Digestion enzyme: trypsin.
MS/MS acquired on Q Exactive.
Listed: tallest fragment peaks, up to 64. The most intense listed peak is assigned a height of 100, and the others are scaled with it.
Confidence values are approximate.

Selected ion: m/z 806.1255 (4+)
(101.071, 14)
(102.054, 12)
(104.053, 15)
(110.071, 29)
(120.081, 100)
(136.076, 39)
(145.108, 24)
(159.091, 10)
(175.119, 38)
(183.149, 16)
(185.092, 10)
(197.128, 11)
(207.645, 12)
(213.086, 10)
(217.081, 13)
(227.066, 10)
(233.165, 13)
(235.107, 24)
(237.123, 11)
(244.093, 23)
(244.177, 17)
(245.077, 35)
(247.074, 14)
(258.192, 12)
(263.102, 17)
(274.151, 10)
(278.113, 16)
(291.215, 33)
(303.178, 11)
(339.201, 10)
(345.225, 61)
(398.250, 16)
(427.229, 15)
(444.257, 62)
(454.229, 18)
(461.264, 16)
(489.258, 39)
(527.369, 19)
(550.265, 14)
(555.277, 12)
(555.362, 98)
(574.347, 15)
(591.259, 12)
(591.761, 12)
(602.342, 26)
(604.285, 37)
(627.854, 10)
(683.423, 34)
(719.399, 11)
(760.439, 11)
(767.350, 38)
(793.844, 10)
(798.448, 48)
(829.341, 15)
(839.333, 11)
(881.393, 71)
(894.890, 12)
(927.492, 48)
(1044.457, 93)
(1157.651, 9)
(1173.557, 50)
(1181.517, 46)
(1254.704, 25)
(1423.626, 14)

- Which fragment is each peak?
  175.119 [y1] | 444.257 [y4] | 604.285 [y5] | 767.350 [y6] | 881.393 [y7] | 1044.457 [y8] | 1181.517 [y9] | 591.259 [y9 2+] | 1423.626 [y11] | 793.844 [y12 2+] | 894.890 [y14 2+] | 244.177 [b1] | 345.225 [b2] | 555.362 [b4] | 683.423 [b5] | 798.448 [b6] | 927.492 [b7] | 1173.557 [b9] | 427.229 [y4-NH3] | 527.369 [a4] | 217.081 [int. DE-CO] | 227.066 [int. DE-H2O] | 235.107 [int. DF-CO] | 244.093 [int. QD] | 245.077 [int. DE] | 247.074 [int. MD] | 263.102 [int. DF] | 278.113 [int. YN] | 339.201 [int. PIQ] | 454.229 [int. PIQD] | 101.071 [imm Q] | 102.054 [imm E] | 104.053 [imm M] | 110.071 [imm H] | 120.081 [imm F] | 136.076 [imm Y] | 145.108 [cleaved tag] | 591.761 [y9 2+ isotope]

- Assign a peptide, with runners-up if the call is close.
  * (+144.10)-VTPIQDEMDFLTTYNQHYNYC(+57.02)PATR, probability 99%

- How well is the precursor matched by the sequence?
  The error is +0.4 ppm relative to the theoretical m/z of 806.1252.